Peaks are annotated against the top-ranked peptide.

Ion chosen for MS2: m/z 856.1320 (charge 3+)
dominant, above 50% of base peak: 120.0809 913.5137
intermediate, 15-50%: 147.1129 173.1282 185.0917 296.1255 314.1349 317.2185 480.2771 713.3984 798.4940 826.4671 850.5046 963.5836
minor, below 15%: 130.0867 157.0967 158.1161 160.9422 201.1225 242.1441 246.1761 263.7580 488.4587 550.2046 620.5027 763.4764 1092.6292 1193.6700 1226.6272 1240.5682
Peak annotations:
y1 +K 147.1129
y3 +AV 317.2185
y4 +Y 480.2771
y7 +GLL 763.4764
y8 +S 850.5046
y9 +I 963.5836
y10 +E 1092.6292
y11 +T 1193.6700
b7 713.3984
b8 +L 826.4671
b9 +S 913.5137
b12 +PSE 1226.6272
y1-NH3 130.0867
int. SP-CO 157.0967
int. LS-CO 173.1282
int. SP 185.0917
int. LS 201.1225
int. PSE-H2O 296.1255
int. PSE 314.1349
immonium F 120.0809
Candidates, best first:
1. RAEIGSVLSPSEFTEISGLLYAVK - 0.99
Elemental formula: C116H188N28O37
Monoisotopic mass: 2565.3690 Da
Precursor error: +2.0 ppm
Intensity explained: 83%
Bonds covered: 12 of 23
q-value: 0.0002
Source protein: Putative endonuclease MutS2 (mutSB, P94545)
Position in protein: 77-100
Protein's organism: Bacillus subtilis
Measured neutral mass: 2565.374 Da

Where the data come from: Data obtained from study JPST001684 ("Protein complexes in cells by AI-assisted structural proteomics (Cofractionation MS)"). The sample is from Bacillus subtilis subsp. subtilis str. 168. Sample conditions: strain: 168. Peptides were produced with trypsin as the protease. Instrument | Q Exactive.